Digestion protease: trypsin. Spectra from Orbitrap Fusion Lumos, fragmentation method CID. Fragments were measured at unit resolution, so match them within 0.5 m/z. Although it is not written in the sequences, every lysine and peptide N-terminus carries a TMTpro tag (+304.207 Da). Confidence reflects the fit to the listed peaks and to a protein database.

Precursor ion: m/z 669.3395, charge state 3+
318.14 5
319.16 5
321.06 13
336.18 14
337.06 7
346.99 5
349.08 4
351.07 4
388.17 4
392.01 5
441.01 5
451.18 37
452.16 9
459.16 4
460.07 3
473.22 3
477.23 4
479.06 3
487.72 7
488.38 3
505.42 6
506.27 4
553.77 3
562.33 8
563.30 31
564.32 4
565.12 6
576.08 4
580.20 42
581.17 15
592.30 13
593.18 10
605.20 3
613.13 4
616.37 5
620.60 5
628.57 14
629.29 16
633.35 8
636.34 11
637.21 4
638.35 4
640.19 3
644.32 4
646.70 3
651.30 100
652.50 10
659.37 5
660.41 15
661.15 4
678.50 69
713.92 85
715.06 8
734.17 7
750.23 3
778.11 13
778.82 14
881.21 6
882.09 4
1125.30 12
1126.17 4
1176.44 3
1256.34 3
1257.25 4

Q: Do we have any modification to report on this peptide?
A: No.

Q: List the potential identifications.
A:
* NADEFEDMVAEK: confident

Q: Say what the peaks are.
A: 451.18 -> y_1; 452.16 -> y_1 isotope; 473.22 -> b_2-NH3; 563.30 -> y_7^2+ or b_7^2+; 580.20 -> y_2; 581.17 -> y_2 isotope; 605.20 -> b_3; 628.57 -> b_8^2+; 651.30 -> y_3; 678.50 -> b_9^2+; 713.92 -> b_10^2+; 734.17 -> b_4; 778.82 -> b_11^2+; 1125.30 -> b_7 or y_7; 1256.34 -> b_8

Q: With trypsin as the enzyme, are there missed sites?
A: Missed cleavages: none.

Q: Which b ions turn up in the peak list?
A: b3, b4, b8, b9, b10 and b11.

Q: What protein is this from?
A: Large ribosomal subunit protein uL16 (RPL10, P27635), residues 177 to 188.